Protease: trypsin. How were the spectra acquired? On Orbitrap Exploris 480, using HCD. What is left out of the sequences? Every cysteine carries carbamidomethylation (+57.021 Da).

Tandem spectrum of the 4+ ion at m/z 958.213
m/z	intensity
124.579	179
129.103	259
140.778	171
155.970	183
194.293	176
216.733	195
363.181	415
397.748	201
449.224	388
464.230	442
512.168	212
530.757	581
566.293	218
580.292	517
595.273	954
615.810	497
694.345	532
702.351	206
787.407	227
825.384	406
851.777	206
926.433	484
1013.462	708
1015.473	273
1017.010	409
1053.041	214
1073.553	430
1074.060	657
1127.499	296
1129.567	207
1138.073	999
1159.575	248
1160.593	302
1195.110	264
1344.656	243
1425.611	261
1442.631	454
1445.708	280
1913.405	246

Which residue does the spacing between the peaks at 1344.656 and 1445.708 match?
The match is threonine (T): gap 101.052, residue mass 101.048.

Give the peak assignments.
363.18	y3 +GMR
464.23	y4 +T
595.27	y5 +M
694.35	y6 +V
825.38	y7 +M
926.43	y8 +T
1013.46	y9 +S
1127.50	y10 +N
1442.63	y13 +SNN
449.22	b8^2
530.76	b9^2 +Y
1159.58	b10 +V
580.29	b10^2
615.81	b11^2 +A
1344.66	b12 +N
1445.71	b13 +T
787.41	b14^2 +K
1017.01	b19^2
1073.55	b20^2 +I
1138.07	b21^2 +E
1425.61	y13-17
1129.57	b21-17^2
1074.06	b20^2+i

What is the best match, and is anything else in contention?
HRLNSTGMYVANTKPGGFTIEISNNNSTMVMTGMR
Conf.: near certain, 99%

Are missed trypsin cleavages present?
Yes; the enzyme missed 1, after R2.

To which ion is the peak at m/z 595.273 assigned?
mz=595.273; ion=y5; description=the last 5 residues (MTGMR), charge 1+

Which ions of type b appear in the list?
b8, b9, b10, b11, b12, b13, b14, b19, b20 and b21.

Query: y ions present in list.
y3, y4, y5, y6, y7, y8, y9, y10 and y13.